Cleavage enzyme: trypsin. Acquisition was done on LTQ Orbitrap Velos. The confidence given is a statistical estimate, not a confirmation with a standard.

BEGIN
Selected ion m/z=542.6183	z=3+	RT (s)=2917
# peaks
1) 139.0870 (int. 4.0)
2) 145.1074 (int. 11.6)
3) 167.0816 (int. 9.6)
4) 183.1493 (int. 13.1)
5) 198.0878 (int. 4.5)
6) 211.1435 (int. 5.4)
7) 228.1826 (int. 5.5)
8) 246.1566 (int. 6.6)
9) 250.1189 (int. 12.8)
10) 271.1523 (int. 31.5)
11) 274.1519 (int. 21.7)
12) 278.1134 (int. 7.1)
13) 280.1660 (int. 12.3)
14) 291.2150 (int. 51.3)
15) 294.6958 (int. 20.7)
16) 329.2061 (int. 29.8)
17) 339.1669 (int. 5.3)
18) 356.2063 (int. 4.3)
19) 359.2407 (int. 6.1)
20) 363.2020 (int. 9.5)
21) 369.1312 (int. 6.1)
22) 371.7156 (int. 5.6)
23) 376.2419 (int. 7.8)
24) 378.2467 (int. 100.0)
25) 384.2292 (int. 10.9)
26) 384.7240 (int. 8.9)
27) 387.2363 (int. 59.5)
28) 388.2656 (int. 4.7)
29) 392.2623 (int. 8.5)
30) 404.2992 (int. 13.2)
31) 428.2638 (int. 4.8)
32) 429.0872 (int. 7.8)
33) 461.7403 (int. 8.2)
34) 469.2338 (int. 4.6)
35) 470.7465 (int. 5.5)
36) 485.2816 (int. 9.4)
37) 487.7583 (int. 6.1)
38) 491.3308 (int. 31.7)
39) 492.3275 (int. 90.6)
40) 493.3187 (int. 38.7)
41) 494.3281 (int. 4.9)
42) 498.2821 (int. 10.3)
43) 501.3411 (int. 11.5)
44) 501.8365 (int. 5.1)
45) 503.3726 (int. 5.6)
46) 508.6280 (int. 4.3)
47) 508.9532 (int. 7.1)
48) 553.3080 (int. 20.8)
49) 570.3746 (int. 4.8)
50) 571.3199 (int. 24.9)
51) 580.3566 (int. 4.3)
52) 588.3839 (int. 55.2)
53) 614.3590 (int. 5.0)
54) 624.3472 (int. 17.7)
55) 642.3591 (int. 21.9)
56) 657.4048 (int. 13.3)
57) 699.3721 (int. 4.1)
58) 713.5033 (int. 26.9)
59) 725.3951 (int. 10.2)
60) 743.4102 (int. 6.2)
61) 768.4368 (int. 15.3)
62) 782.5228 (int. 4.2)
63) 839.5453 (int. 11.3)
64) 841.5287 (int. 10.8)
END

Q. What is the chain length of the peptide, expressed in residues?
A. 12 residues in total.

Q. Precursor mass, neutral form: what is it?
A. With 1.00728 as the proton mass, (m/z − 1.00728) × 3 = 1624.833 Da.

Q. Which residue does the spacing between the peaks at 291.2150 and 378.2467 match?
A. It works out to 87.0317, which fits serine (S) (residue mass 87.0320).

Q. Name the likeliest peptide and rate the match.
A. (+144.10)-EIPSATQS(+79.97)PISK(+144.10) (confidence 0.98)

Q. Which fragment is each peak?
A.
291.22 y1
378.25 y2
491.33 y3
588.38 y4
294.70 y4²⁺
274.15 b1
387.24 b2
571.32 b4
642.36 b5
743.41 b6
570.37 y4-H2O
657.40 y5-H3PO4
329.21 y5-H3PO4²⁺
553.31 b4-H2O
624.35 b5-H2O
725.40 b6-H2O
246.16 a1
359.24 a2
614.36 a5
183.15 internal IP-CO
211.14 internal IP

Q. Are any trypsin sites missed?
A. Missed cleavages: none.

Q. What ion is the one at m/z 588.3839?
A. m/z 588.3839 corresponds to y4, i.e. the last 4 residues (PISK), charge 1+.

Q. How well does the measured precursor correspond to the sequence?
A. From the calculated m/z, 542.6178, an error of +0.8 ppm follows.

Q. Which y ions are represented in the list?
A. y1, y2, y3 and y4.